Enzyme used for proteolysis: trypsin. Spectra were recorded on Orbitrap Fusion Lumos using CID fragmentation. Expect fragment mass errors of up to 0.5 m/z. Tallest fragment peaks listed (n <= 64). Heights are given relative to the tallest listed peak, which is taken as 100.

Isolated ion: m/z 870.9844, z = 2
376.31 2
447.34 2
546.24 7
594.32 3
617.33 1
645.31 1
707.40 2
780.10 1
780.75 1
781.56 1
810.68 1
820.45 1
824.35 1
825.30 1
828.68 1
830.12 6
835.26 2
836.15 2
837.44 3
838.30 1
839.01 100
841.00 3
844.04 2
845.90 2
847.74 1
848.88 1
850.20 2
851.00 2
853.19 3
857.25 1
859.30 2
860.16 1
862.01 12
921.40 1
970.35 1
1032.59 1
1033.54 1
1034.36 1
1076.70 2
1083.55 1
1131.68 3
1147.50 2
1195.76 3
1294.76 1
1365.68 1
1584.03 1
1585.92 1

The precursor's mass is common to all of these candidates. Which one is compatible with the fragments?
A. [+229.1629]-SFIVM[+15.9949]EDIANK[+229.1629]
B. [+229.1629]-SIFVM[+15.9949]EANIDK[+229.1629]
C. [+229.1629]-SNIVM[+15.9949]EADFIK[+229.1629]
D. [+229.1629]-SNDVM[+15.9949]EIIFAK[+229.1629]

D

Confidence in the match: very strong
Annotated peaks: 594.32 -> y3 | 707.40 -> y4 | 1195.76 -> y8 | 546.24 -> b3 | 862.01 -> p-H2O^2+